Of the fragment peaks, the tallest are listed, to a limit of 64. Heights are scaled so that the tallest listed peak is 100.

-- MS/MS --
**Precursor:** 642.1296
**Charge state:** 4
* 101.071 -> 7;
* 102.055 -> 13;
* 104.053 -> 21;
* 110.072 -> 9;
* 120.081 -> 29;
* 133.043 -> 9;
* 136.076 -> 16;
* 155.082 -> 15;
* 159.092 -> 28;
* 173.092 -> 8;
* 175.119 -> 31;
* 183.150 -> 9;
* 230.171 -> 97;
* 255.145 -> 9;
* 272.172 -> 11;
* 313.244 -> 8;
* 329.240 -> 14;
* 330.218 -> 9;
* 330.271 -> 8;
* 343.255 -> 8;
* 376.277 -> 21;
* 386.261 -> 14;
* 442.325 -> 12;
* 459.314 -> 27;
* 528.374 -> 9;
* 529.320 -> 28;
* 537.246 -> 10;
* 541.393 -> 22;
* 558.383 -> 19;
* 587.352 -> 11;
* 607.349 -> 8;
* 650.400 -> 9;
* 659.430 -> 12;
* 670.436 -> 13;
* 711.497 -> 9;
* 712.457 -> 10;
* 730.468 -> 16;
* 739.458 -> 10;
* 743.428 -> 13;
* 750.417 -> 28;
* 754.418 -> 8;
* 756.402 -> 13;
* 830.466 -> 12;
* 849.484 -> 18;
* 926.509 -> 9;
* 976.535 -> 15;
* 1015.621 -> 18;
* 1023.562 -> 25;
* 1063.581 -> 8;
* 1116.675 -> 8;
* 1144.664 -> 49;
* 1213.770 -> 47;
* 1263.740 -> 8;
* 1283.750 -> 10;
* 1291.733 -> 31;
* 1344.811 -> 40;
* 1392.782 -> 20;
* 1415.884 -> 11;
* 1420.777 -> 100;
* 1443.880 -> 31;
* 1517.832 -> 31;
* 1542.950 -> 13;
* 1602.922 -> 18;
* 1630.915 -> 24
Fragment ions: {"y1 +R": 175.119, "y2 +P": 272.172, "y7": 756.402, "y9 +GL": 926.509, "y10 +P": 1023.562, "b1 +[TMT6plex]-V": 329.240, "b5": 743.428, "b7 +LK[TMT6plex]": 1213.770, "b8 +M": 1344.811, "b9 +V": 1443.880, "b10 +V": 1542.950, "y2-NH3": 255.145, "a9": 1415.884, "internal GLK[TMT6plex]": 528.374, "immonium Q": 101.071, "immonium M": 104.053, "cleaved tag": 230.171}
Possible sequences:
  [TMT6plex]-VTQQGLK[TMT6plex]MVVPGLDGAQIPR [99%]
Modified residues: a TMT 6/10/11-plex tag on the N-terminus and a TMT 6/10/11-plex tag on K7 | Molecular formula: C108[13C]8H199N29[15N]2O31S | Calculated monoisotopic mass: 2564.4878 Da | Precursor error: +0.6 ppm | Bond coverage: 10 of 19 | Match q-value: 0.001

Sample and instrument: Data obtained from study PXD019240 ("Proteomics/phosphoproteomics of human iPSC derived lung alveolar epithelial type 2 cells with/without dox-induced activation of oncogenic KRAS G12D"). The sample under study is from Homo sapiens. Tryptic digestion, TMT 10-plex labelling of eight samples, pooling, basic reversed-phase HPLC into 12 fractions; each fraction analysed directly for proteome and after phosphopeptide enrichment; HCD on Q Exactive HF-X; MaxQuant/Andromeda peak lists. Proteolysis: trypsin. Measurements were performed with Q Exactive HF-X as the instrument. Fragment peaks have been charge-reduced to 1+ wherever their charge could be determined.